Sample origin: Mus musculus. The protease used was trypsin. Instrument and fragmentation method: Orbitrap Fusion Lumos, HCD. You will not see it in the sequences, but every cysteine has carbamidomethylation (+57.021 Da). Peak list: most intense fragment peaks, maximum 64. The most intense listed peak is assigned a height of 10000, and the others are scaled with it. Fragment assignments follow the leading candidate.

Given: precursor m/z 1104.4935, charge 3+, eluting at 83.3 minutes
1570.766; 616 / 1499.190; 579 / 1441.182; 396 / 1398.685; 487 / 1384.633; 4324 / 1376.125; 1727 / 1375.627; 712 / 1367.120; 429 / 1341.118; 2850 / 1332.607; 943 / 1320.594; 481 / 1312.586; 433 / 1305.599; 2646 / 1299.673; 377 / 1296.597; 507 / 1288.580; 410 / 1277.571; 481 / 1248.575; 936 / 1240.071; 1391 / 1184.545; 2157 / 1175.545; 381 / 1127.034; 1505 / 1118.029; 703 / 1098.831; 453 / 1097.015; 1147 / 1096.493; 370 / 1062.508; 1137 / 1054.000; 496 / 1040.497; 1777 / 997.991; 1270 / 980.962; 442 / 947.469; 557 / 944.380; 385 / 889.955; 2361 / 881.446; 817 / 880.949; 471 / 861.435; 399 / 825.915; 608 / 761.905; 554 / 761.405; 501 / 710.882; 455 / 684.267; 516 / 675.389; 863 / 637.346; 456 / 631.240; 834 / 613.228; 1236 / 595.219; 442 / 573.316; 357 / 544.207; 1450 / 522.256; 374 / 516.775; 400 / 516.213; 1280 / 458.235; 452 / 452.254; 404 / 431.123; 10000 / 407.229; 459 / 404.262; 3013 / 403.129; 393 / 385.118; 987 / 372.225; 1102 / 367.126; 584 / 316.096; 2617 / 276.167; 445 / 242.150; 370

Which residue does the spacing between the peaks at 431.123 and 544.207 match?
For a gap of 113.084, the match is leucine or isoleucine (L/I), with residue mass 113.084.

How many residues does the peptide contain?
28 amino acid residues.

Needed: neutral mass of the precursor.
It comes to 3310.459 Da, via (m/z − 1.00728) × 3.

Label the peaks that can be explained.
internal-QL	242.15
b3	316.10
b4-64	367.13
a4	403.13
y3	404.26
b4	431.12
y7^2	452.25
a5	516.21
y8^2	516.78
b5	544.21
y9^2	573.32
b6-18	613.23
b6	631.24
y10^2	637.35
y5	675.39
b7-18	684.27
y11^2	710.88
y12^2	761.41
y12^2 13C	761.91
y14-18^2	880.95
y14-17^2	881.45
y14^2	889.96
b9	944.38
y15^2	947.47
y16^2	997.99
y17-17^2	1054.00
y17^2	1062.51
y18-18^2	1118.03
y18^2	1127.03
y19-18^2	1175.55
y19^2	1184.55
y20-17^2	1240.07
y20^2	1248.58
y21-18^2	1296.60
y21^2	1305.60
y22-17^2	1332.61
y22^2	1341.12
y23-18^2	1375.63
y23-17^2	1376.13
y23^2	1384.63
y24^2	1441.18

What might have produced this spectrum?
[Gln->pyro-Glu]-QGM[Oxidation]DLSANQDEETDQETFQLEIDRDTRK, 99%

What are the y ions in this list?
y3, y5, y7, y8, y9, y10, y11, y12, y14, y15, y16, y17, y18, y19, y20, y21, y22, y23 and y24.

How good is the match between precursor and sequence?
From the calculated m/z, 1104.4917, an error of +1.7 ppm follows.

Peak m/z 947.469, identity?
The ion y15^2 gives the peak at m/z 947.469; it corresponds to the last 15 residues (DQETFQLEIDRDTRK), charge 2+.